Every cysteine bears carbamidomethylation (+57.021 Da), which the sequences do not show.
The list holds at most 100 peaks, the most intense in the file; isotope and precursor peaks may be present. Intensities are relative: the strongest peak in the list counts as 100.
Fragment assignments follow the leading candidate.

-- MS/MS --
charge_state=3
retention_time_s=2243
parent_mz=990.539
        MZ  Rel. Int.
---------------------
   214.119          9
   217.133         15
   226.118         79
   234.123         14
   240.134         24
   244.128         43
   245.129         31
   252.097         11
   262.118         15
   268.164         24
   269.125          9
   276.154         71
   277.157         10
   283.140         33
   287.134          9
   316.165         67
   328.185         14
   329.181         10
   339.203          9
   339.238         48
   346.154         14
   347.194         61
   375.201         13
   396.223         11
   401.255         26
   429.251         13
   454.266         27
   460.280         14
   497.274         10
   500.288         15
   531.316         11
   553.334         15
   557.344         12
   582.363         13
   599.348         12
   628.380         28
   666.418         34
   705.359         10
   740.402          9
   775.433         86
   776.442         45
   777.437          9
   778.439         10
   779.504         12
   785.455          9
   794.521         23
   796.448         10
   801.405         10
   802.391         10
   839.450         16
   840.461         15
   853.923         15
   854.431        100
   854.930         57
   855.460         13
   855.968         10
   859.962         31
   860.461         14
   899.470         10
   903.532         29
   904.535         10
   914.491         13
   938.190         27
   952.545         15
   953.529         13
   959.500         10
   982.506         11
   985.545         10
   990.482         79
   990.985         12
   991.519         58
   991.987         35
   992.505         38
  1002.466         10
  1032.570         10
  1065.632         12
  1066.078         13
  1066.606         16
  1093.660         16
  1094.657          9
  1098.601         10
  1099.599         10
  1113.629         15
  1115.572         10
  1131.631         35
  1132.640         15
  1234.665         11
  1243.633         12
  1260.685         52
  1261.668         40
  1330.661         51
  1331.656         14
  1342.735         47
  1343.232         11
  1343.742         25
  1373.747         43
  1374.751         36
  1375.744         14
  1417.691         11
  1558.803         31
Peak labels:
276.154: y2
347.194: y3
460.280: y4
531.316: y5
775.433: y7
903.532: y8
1032.570: y9
1131.631: y10
1260.685: y11
1373.747: y12
859.962: y15²⁺
1066.078: y19²⁺
287.134: b2
497.274: b4
740.402: b6
839.450: b7
952.545: b8
1065.632: b9
855.460: b15²⁺
329.181: y3-H2O
1113.629: y10-H2O
1243.633: y11-NH3
269.125: b2-H2O
240.134: b4-H2O²⁺
1234.665: b11-NH3
316.165: internal PFA
328.185: internal DVI
339.238: internal KPL
346.154: internal CGK
429.251: internal PFAI
454.266: internal PLKD
500.288: internal PFAIA
553.334: internal PLKDV
628.380: internal PFAIAK
666.418: internal PLKDVI
277.157: y2 13C
776.442: y7 13C
855.968: b15²⁺ 13C
860.461: y15²⁺ 13C
904.535: y8 13C
1132.640: y10 13C
1374.751: y12 13C
1375.744: y12 13C2
Peptide call: [Carbamyl]-DKPLKDVIIADCGKIEVEKPFAIAKE, 98%
PTMs: carbamylation on the N-terminus
Molecular formula: C133H221N33O41S
Theoretical neutral mass: 2968.5943 Da
Explained intensity: 45%
Measured neutral mass: 2968.595 Da

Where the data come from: This one is from Homo sapiens. Recorded for this sample: material: lung tissue; clinical group: lung squamous cell carcinoma tumor; method: label-free LC-MS/MS, Q Exactive, basic reversed-phase fractionation; fraction: bRPLC fraction 12. Fragmented using HCD.